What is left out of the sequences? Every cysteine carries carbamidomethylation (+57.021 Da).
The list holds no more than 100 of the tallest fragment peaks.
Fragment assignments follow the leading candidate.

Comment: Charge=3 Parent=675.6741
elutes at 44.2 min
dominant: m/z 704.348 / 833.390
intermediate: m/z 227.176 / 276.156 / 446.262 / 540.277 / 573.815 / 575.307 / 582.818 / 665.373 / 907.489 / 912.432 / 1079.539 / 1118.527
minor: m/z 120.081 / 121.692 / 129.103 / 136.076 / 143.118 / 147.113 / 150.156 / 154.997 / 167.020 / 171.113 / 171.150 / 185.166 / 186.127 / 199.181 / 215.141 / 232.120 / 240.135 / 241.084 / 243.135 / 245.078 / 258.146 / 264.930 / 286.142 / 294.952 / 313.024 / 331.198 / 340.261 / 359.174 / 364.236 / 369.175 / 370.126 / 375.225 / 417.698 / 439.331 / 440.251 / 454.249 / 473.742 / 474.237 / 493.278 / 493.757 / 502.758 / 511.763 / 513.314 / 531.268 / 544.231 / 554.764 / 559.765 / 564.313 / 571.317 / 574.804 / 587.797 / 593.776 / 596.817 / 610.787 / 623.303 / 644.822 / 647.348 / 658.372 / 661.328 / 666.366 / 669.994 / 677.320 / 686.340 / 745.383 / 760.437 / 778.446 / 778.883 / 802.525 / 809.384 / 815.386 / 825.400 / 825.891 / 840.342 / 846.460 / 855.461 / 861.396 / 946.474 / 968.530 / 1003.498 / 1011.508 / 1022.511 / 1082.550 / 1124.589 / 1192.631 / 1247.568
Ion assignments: 129.10 -> y(1)-H2O, 143.12 -> int GL-CO, 147.11 -> y(1), 171.11 -> int GL, 199.18 -> a(2), 215.14 -> int TL, 227.18 -> b(2), 243.14 -> int LE, 245.08 -> int ED, 258.15 -> y(2)-H2O, 276.16 -> y(2), 286.14 -> int DGL, 364.24 -> b(3), 375.23 -> y(3), 446.26 -> y(4), 454.25 -> b(8) 2+, 473.74 -> y(8) 2+, 493.28 -> b(4), 502.76 -> b(9)-H2O 2+, 511.76 -> b(9) 2+, 531.27 -> b(10)-H2O 2+, 540.28 -> b(10) 2+, 559.77 -> y(10) 2+, 564.31 -> b(5), 575.31 -> y(5), 596.82 -> b(11) 2+, 647.35 -> b(6)-H2O, 669.99 -> p-NH3 3+, 686.34 -> y(6)-H2O, 704.35 -> y(6), 760.44 -> b(7)-H2O, 778.45 -> b(7), 815.39 -> y(7)-H2O, 825.89 -> b(15) 2+, 833.39 -> y(7), 907.49 -> b(8), 946.47 -> y(8), 1003.50 -> y(9), 1022.51 -> b(9), 1079.54 -> b(10), 1118.53 -> y(10), 1192.63 -> b(11), 1247.57 -> y(11)
Sequences that fit:
1. LIHEATLEDGLEEEAVEK, probability 99%
Monoisotopic mass: 2023.9950 Da; Mass error: +2.7 ppm; Intensity explained: 69%; Cleavages seen: 15 of 17; Protein match: Zinc phosphodiesterase ELAC protein 2 (ELAC2, Q9BQ52); Species: Homo sapiens; Measured neutral mass: 2024.000 Da; Order taken from the database: T6-L7

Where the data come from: The sample comes from Homo sapiens. Fragmentation was carried out by HCD.